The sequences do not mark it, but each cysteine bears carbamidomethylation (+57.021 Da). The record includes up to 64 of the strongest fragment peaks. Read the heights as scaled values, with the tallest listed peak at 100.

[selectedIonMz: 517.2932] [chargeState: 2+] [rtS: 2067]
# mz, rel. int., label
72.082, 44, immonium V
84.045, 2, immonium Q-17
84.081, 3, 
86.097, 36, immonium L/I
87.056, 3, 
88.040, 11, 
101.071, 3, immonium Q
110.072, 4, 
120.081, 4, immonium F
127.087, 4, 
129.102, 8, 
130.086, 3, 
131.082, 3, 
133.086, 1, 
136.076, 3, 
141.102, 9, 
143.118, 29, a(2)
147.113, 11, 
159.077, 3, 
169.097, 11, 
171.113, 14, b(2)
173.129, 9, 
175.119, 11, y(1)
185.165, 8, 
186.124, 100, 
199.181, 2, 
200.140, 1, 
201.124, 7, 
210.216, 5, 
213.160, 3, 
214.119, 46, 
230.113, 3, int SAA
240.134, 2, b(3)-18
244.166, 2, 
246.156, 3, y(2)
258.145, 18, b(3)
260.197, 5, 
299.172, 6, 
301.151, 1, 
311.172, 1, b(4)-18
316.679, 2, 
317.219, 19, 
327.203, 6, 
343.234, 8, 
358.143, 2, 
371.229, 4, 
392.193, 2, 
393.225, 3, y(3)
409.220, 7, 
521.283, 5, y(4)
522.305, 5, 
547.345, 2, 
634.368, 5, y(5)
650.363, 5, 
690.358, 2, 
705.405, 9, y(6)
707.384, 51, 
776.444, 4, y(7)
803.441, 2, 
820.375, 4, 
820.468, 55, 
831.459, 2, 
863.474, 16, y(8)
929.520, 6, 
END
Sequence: AVSAAIQFAR
How sure: almost certain, 99%
Not ruled out: nothing close
Modified residues: none
Formula: C46H76N14O13
Calculated monoisotopic mass: 1032.5716 Da
Mass error: +0.2 ppm
Share of listed intensity explained: 32%
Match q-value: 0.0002
Organism: Cupriavidus necator
Neutral mass: 1032.572 Da
Looks chimeric with: NVIGQIYAR, charge 2, m/z 517.29; its peaks: 214.12 [b(2)] | 327.20 [b(3)] | 409.22 [y(3)] | 522.31 [y(4)] | 650.36 [y(5)] | 707.38 [y(6)] | 820.47 [y(7)]

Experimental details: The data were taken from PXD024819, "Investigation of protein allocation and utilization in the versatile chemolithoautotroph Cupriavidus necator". Material from Cupriavidus necator H16 was analysed. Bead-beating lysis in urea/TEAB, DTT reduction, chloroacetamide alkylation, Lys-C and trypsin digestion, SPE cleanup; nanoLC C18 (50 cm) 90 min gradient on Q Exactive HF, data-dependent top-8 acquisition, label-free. Sample details: strain: H16 (DSM 428); genome: GCA_000009285.2; material: whole cells; setting: chemostat steady state; medium: minimal medium, ammonium limitation (fructose carbon source); dilution rate: 0.25 per hour. Cleavage enzyme: trypsin. Spectra from Q Exactive HF, fragmentation method HCD.